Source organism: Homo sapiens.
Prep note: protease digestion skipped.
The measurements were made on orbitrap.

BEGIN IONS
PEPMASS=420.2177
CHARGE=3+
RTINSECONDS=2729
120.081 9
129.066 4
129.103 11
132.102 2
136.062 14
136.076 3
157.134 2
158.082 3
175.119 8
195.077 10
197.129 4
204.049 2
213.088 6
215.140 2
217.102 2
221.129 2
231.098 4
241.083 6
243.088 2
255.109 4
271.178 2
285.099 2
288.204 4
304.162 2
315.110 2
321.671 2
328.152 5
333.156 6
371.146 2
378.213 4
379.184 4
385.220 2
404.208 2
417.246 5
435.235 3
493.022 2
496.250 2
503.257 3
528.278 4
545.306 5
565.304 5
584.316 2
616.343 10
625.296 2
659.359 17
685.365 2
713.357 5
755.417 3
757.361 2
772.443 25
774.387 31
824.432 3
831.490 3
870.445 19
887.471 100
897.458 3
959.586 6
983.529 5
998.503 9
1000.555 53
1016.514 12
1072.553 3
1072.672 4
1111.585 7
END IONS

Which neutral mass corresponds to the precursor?
1257.631 Da, i.e. (m/z − 1.00728) × 3.

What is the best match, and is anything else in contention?
EELDRAQERL [0.99]

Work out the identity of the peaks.
y1+ 132.102
a2+ 231.098
b2-H2O+ 241.083
y2-NH3+ 271.178
y2+ 288.204
y6-NH3++ 378.213
int. LDR 385.220
y3+ 417.246
y7-H2O++ 435.235
y4-NH3+ 528.278
y4+ 545.306
y9++ 565.304
y5+ 616.343
b5-H2O+ 625.296
y6-NH3+ 755.417
y6+ 772.443
y7-NH3+ 870.445
y7+ 887.471
y8-NH3+ 983.529
y8+ 1000.555
y9-H2O+ 1111.585

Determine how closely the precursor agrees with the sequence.
From the calculated m/z, 420.2177, an error of 0.0 ppm follows.

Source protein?
Tropomyosin beta chain (TPM2, P07951), residues 97 to 106 (other genes whose proteins hold it: 3).

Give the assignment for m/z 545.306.
Peak m/z 545.306 -> y4+: the last 4 residues (QERL), charge 1+.

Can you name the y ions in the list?
y1, y2, y3, y4, y5, y6, y7, y8 and y9.